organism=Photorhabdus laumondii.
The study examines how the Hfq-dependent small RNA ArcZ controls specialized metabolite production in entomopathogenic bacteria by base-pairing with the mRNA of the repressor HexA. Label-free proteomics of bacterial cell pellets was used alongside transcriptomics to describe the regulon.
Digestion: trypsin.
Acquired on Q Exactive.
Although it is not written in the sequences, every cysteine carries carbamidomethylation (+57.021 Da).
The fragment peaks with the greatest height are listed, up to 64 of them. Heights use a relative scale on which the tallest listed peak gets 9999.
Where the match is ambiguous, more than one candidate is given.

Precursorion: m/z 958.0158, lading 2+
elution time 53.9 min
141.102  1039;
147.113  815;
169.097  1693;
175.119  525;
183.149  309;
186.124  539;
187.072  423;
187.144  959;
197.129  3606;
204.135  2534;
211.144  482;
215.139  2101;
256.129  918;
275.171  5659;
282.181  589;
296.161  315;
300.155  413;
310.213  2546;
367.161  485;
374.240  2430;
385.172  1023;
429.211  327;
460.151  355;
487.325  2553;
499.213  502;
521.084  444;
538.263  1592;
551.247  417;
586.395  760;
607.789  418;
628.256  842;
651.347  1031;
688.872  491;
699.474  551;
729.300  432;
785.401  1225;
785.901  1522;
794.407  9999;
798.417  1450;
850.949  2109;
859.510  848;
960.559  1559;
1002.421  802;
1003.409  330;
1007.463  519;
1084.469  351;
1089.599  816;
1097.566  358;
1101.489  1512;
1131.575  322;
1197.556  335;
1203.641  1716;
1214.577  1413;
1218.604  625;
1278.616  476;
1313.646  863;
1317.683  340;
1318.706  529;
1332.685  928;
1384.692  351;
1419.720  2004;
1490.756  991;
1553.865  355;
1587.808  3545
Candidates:
* ITLPASENETCLVLVAGK	0.99
Elemental formula: C83H143N21O28S
Error: +2.0 ppm
Matched intensity: 76%
Protein match: 5-deoxy-glucuronate isomerase (iolB, A0A6L9JI92)
Location: 43-60
Neutral mass: 1914.017 Da
Stretches of unproven order: I1-T2
Assignments:
141.102: int PA-CO
147.113: y1
169.097: int PA
183.149: int LP-CO
186.124: y2-H2O
187.144: a2
197.129: b2-H2O
204.135: y2
211.144: int LP
215.139: b2
256.129: int PAS
275.171: y3
282.181: int LPA
310.213: b3-H2O
374.240: y4
385.172: int PASE
487.325: y5
499.213: int PASEN
586.395: y6
628.256: int PASENE
699.474: y7
785.401: y15-H2O^2
785.901: y15-NH3^2
794.407: y15^2
850.949: y16^2
859.510: y8
960.559: y9
1089.599: y10
1203.641: y11
1332.685: y12
1419.720: y13
1490.756: y14
1587.808: y15